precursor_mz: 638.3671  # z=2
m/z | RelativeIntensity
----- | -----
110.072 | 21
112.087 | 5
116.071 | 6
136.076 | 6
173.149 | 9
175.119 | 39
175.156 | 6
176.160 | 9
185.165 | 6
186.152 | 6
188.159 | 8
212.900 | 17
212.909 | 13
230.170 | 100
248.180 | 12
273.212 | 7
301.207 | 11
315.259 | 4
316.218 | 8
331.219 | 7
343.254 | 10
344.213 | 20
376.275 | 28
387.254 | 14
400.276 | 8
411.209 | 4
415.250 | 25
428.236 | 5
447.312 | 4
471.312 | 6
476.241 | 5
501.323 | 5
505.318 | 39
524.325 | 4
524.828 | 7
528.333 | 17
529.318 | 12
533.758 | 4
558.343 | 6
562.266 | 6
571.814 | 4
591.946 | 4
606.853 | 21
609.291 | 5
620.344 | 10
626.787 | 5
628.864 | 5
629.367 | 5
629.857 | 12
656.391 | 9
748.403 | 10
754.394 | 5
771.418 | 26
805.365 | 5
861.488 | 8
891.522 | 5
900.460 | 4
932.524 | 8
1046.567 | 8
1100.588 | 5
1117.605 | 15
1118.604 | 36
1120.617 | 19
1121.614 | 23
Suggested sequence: [TMT6plex]-NALQDEK[TMT6plex]
Certainty: almost certain, 99%
Mods: a TMT 6/10/11-plex tag on the N-terminus and a TMT 6/10/11-plex tag on K7
Molecular formula: C49[13C]8H96N12[15N]2O18
Monoisotopic mass: 1274.7236 Da
Error: -3.1 ppm
Matched intensity: 44%
Bonds covered: 6 of 6
Measured neutral mass: 1274.720 Da
Peak labels: 230.170 intact tag | 505.318 y2 | 376.275 y1 | 771.418 b5 | 415.250 b2 | 344.213 b1 | 528.333 b3 | 387.254 a2 | 629.857 precursor-NH3²⁺ | 748.403 y4 | 620.344 y3 | 656.391 b4 | 861.488 y5 | 316.218 a1 | 932.524 y6 | 629.367 precursor-H2O²⁺ | 754.394 b5-NH3 | 900.460 b6

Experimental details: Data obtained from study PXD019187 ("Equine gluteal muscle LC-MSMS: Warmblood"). Source species: Equus caballus. The study asks which molecular changes drive myofibrillar myopathy (MFM) in Warmblood horses. Gluteus medius biopsies from 5 MFM and 4 control Warmblood horses were profiled by TMT10 quantitative proteomics alongside a separate mRNA-seq dataset. Experimental condition: strain: Warmblood; material: gluteus medius muscle; mixed groups: myofibrillar myopathy and control horses in one TMT10 set; extract: RIPA buffer protein extract, tryptic peptides. Cleavage enzyme: trypsin. MS used: Q Exactive HF.